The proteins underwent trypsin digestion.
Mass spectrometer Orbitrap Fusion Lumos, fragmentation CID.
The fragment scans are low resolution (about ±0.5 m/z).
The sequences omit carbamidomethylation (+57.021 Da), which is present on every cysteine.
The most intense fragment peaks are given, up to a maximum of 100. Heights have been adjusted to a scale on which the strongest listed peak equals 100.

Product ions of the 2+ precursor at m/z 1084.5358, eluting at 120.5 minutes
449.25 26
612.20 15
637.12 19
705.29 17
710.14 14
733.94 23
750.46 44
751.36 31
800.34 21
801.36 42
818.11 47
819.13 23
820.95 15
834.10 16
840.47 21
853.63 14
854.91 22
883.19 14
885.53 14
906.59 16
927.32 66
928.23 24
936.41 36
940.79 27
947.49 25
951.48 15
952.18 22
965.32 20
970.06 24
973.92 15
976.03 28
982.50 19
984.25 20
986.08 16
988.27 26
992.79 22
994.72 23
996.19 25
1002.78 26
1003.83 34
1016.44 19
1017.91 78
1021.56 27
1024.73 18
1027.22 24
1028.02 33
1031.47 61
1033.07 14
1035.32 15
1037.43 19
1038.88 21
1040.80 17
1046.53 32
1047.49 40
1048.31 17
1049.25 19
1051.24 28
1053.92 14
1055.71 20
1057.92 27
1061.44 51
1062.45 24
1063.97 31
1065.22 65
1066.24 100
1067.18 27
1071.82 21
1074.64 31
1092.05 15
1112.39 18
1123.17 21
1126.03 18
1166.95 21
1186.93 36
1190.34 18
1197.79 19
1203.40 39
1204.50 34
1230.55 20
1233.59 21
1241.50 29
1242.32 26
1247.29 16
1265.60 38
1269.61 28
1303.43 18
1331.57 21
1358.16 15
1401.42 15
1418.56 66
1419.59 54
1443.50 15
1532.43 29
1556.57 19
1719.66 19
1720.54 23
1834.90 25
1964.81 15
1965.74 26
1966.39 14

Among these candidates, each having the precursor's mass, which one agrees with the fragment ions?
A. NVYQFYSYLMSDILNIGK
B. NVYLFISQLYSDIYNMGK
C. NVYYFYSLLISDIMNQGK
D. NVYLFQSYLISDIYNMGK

NVYLFISQLYSDIYNMGK, choice B. Compare the matched b and y ions: 3 for A, 17 for B, 2 for C and 12 for D.

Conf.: 99%
Ions assigned:
449.25 y4
612.20 y5
637.12 b5
750.46 b6
840.47 y7
927.32 y8
928.23 y8+i
947.49 b8-H2O
965.32 b8
1028.02 y17²⁺
1061.44 b9-NH3
1062.45 b9-NH3+i
1203.40 y10
1204.50 y10+i
1241.50 b10
1242.32 b10+i
1331.57 y11
1418.56 y12
1419.59 y12+i
1443.50 b12
1556.57 b13
1719.66 b14
1720.54 b14+i
1964.81 b16